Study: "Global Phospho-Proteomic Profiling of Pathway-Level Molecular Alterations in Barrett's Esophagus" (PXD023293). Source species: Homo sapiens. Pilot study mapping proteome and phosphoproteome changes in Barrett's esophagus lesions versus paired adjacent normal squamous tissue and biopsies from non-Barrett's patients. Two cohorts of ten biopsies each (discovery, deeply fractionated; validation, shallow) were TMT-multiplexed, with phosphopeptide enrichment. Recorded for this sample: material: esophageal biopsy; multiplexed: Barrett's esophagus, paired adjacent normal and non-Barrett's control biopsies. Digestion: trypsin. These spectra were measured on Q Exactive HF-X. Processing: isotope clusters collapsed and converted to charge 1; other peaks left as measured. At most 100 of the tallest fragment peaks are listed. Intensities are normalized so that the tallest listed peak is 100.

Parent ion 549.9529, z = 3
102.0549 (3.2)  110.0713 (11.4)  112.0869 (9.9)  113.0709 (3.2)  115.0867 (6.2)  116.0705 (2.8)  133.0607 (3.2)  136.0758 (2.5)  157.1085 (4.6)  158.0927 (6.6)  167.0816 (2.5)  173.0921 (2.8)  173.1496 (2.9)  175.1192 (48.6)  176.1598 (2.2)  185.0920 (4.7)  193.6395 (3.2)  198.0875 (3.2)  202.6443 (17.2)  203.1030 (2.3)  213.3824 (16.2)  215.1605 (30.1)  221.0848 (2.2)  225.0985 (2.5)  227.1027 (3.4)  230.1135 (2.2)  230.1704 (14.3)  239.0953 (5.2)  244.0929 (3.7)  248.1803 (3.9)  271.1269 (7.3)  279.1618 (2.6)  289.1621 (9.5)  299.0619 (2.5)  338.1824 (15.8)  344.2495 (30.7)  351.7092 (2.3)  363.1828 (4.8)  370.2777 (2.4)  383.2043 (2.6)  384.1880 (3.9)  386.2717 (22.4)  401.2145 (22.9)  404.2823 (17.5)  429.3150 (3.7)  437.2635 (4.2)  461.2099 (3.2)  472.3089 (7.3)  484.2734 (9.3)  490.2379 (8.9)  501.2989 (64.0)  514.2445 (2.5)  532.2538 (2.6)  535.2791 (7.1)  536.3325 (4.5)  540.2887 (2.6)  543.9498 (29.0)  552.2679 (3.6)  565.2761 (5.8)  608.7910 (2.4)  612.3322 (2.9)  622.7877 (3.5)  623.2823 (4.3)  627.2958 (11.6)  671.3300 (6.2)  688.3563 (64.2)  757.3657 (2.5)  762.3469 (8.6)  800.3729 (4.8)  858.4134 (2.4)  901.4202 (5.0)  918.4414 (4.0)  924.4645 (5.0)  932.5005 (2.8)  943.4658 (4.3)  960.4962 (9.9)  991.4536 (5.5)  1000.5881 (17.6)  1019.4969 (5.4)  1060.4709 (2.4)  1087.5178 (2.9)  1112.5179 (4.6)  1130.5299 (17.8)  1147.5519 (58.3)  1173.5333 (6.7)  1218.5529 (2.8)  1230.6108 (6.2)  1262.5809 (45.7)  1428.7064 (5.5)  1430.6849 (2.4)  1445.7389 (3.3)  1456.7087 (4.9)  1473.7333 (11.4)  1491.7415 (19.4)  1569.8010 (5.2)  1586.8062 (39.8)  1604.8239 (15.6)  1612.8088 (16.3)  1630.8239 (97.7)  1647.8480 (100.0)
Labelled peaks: {"y1 +R": 175.1192, "y3 +PE": 401.2145, "y4(2+) +R": 279.1618, "y5 +M": 688.3563, "y7 +TE": 918.4414, "y8 +T": 1019.4969, "y9 +Q": 1147.5519, "y10 +N(deam)": 1262.5809, "b1 +(tmt)-R": 386.2717, "b1(2+)": 193.6395, "b2 +N(deam)": 501.2989, "b6": 960.4962, "b10": 1473.7333, "y1-H2O": 157.1085, "y1-NH3": 158.0927, "y3-H2O": 383.2043, "y3-NH3": 384.1880, "y4-NH3": 540.2887, "y5-NH3": 671.3300, "y6-NH3": 800.3729, "y7-NH3": 901.4202, "y9-NH3": 1130.5299, "y9-H2O(2+)": 565.2761, "y10-H2O(2+)": 622.7877, "y10-NH3(2+)": 623.2823, "b2-NH3": 484.2734, "b3-NH3": 612.3322, "b6-NH3": 943.4658, "b8-NH3": 1230.6108, "b10-NH3": 1456.7087, "a6": 932.5005, "a10": 1445.7389, "parent-H2O(3+)": 543.9498, "parent": 1647.8480, "internal TT-H2O": 185.0920, "internal TT": 203.1030, "internal PE": 227.1027, "internal QT": 230.1135, "internal N(deam)Q": 244.0929, "internal EMRP": 514.2445, "imm E": 102.0549, "imm R-NH3": 112.0869, "tag ion": 230.1704}
Sequence: (tmt)-RN(deam)QTTEMRPER [99%]
Modified residues: a TMT 6/10/11-plex tag on the N-terminus and deamidation on N2
Matched intensity: 54%
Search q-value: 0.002
Protein's organism: Homo sapiens
Order not shown by the fragments: T5-E6, P9-E10